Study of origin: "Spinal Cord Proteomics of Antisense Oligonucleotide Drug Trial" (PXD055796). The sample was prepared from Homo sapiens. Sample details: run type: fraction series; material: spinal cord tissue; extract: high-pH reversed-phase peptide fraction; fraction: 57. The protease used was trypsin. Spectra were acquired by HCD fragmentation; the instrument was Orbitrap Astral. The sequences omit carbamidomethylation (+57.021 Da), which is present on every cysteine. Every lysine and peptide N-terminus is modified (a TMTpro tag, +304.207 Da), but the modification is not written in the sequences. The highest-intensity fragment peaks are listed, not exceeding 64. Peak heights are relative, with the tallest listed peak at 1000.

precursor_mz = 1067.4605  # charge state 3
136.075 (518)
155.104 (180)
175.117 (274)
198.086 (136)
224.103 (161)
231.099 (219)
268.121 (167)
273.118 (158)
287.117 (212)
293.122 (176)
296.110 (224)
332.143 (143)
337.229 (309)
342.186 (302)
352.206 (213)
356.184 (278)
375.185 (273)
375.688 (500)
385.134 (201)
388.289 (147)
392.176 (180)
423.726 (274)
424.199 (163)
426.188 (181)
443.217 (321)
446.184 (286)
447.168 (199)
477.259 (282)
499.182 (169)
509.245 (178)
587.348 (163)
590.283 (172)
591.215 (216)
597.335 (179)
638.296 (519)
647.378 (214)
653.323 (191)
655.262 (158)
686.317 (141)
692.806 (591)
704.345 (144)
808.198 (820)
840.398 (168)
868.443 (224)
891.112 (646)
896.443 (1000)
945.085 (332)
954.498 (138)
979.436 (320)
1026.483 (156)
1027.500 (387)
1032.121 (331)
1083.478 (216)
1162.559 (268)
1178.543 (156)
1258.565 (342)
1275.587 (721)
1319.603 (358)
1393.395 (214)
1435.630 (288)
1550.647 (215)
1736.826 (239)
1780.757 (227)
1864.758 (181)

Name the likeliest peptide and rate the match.
GDFSGQMYETTEDCPSIMEQFHMR - confident

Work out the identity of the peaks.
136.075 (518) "Y immonium"
155.104 (180) "?"
175.117 (274) "y1+"
198.086 (136) "?"
224.103 (161) "?"
231.099 (219) "?"
268.121 (167) "?"
273.118 (158) "internal SGQ"
287.117 (212) "?"
293.122 (176) "?"
296.110 (224) "?"
332.143 (143) "internal ETT"
337.229 (309) "?"
342.186 (302) "?"
352.206 (213) "?"
356.184 (278) "?"
375.185 (273) "?"
375.688 (500) "?"
385.134 (201) "?"
388.289 (147) "?"
392.176 (180) "?"
423.726 (274) "?"
424.199 (163) "y6++"
426.188 (181) "y3-NH3+"
443.217 (321) "y3+"
446.184 (286) "?"
447.168 (199) "internal TTED"
477.259 (282) "b2+"
499.182 (169) "?"
509.245 (178) "?"
587.348 (163) "?"
590.283 (172) "y4+"
591.215 (216) "?"
597.335 (179) "?"
638.296 (519) "y10++"
647.378 (214) "?"
653.323 (191) "?"
655.262 (158) "?"
686.317 (141) "internal PSIMEQ"
692.806 (591) "?"
704.345 (144) "?"
808.198 (820) "?"
840.398 (168) "?"
868.443 (224) "a6+"
891.112 (646) "?"
896.443 (1000) "b6+"
945.085 (332) "?"
954.498 (138) "?"
979.436 (320) "?"
1026.483 (156) "?"
1027.500 (387) "b7+"
1032.121 (331) "?"
1083.478 (216) "?"
1162.559 (268) "?"
1178.543 (156) "y9+"
1258.565 (342) "y10-NH3+"
1275.587 (721) "y10+"
1319.603 (358) "b9+"
1393.395 (214) "?"
1435.630 (288) "y11+"
1550.647 (215) "y12+"
1736.826 (239) "?"
1780.757 (227) "y14+"
1864.758 (181) "y15-NH3+"

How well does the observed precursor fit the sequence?
A theoretical m/z of 1067.4633 puts the error at -2.6 ppm.

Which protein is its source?
Gamma-crystallin S (CRYGS, P22914), residues 102 to 125.

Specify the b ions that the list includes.
b2, b6, b7 and b9.